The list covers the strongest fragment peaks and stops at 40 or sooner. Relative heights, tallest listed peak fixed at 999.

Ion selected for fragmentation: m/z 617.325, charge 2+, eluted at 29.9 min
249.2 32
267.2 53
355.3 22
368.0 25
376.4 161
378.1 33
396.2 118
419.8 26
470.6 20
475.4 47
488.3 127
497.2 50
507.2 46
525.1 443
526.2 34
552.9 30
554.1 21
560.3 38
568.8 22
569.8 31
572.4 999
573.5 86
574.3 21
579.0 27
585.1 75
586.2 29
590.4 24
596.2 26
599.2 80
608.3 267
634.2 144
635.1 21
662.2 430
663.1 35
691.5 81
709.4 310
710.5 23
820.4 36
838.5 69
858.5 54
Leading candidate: [+42.0106]-SEHEHPVK[+229.1629]
Conf.: 99%
Modifications: acetylation on the N-terminus and a TMT 6/10/11-plex tag on K8
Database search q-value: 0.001
Source protein: GPR1/FUN34/yaaH family protein (PAPYR_6476, A0ABQ8UF80)
Location: 2-9
Species: Paratrimastix pyriformis
Neutral mass: 1232.635 Da
Ions assigned: 376.4 -> y1 +K[+229.1629], 475.4 -> y2 +V, 572.4 -> y3 +P, 709.4 -> y4 +H, 355.3 -> y4++, 838.5 -> y5 +E, 419.8 -> y5++, 488.3 -> y6++ +H, 552.9 -> y7++ +E, 396.2 -> b3 +[+42.0106]-SEH, 525.1 -> b4 +E, 662.2 -> b5 +H, 820.4 -> y5-H2O, 378.1 -> b3-H2O, 507.2 -> b4-H2O, 497.2 -> a4, 634.2 -> a5, 608.3 -> prec-H2O++, 526.2 -> b4 M+1, 573.5 -> y3 M+1, 663.1 -> b5 M+1, 710.5 -> y4 M+1

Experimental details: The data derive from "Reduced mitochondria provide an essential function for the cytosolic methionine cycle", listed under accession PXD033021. Sample source (organism): Paratrimastix pyriformis. The protease here was trypsin. Setup: Orbitrap Fusion, CID. Low-resolution MS/MS; allow 0.5 m/z on fragment masses.